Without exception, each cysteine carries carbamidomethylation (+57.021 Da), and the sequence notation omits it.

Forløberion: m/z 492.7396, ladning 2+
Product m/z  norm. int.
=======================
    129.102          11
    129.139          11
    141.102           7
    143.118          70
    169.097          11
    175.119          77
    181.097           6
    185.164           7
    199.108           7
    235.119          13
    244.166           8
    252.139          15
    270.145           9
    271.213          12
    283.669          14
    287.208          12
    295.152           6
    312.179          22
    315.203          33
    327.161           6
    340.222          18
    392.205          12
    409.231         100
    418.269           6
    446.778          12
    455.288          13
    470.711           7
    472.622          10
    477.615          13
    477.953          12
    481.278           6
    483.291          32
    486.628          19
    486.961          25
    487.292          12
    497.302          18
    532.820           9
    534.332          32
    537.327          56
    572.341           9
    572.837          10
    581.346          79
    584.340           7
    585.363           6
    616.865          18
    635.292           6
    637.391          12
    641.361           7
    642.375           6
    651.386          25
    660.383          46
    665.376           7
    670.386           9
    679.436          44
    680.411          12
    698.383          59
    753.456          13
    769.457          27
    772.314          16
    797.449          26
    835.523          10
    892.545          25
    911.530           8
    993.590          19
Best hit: VLCQDGHR [highly likely]
Formula: C39H65N15O13S; Calculated mass: 983.4607 Da; Share of listed intensity explained: 10%; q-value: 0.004; Organism: Mus musculus; Neutral mass: 983.465 Da; Order not fixed by the main ion series: V1-L2, C3-G6
Peak annotations:
175.119  y1+
185.164  a2+
295.152  y2-NH3+
312.179  y2+
772.314  y6+

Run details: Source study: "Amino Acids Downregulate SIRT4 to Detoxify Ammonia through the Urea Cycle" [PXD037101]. The specimen is from Mus musculus. Conditions of this sample: material: liver; extract: carbamyl-lysine peptide immunoenrichment. The enzyme used for digestion was trypsin. The measurements used Orbitrap Fusion Lumos as the mass spectrometer and HCD for fragmentation.